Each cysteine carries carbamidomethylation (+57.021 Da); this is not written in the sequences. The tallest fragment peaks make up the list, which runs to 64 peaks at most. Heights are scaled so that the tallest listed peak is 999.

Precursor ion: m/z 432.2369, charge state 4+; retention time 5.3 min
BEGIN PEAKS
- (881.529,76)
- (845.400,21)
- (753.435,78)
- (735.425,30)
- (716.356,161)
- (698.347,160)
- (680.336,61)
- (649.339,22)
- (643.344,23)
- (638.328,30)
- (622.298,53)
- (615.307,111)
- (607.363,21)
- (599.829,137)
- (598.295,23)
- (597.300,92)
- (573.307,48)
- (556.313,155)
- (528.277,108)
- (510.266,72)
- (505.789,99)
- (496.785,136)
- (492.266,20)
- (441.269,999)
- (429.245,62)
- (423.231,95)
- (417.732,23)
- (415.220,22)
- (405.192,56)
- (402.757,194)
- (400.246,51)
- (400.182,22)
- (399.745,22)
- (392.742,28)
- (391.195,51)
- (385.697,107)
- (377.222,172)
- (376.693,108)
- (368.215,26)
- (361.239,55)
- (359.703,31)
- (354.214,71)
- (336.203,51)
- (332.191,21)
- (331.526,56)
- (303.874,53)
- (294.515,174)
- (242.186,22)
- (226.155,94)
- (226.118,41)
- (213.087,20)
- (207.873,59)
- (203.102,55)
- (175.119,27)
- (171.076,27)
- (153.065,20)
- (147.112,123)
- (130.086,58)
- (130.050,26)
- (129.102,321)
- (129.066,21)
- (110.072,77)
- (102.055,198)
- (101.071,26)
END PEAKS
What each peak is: 441.27 is y8++; 129.10 is y1-H2O+; 102.06 is immonium E; 294.52 is y8+++; 716.36 is b7+; 698.35 is b7-H2O+; 556.31 is y10++; 599.83 is y11++; 496.79 is y9-H2O++; 147.11 is y1+; 615.31 is b6+; 528.28 is b5+; 505.79 is y9++; 423.23 is b4-H2O+; 226.16 is b2+; 597.30 is b6-H2O+; 881.53 is y8+; 510.27 is b5-H2O+; 354.21 is b3+; 429.25 is y4+; 130.09 is y1-NH3+; 336.20 is b3-H2O+; 226.12 is internal PQ; 392.74 is y7++; 101.07 is immonium Q; 643.34 is y12++; 400.18 is internal PQSS; 649.34 is b12++; 607.36 is internal PARKPG; 332.19 is y3+; 845.40 is b8+
Proposed sequence: KPQSSSTEPARKPGQK
Reliability: secure
Other contenders: n/a
Modifications: none
Chemical formula: C72H124N24O25
Theoretical neutral mass: 1724.9169 Da
Share of listed intensity explained: 69%
Cleavages seen: 11 of 15

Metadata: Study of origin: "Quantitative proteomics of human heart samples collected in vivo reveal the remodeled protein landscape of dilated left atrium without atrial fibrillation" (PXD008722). Origin (species): Homo sapiens. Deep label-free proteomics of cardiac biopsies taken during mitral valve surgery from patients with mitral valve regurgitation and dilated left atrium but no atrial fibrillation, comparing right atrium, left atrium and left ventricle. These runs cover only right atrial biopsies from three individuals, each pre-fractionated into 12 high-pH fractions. Experimental condition: material: right atrium biopsy; clinical group: mitral valve regurgitation; fraction: 9. enzyme=trypsin. The fragmentation method was HCD, and the measurements were made on Q Exactive.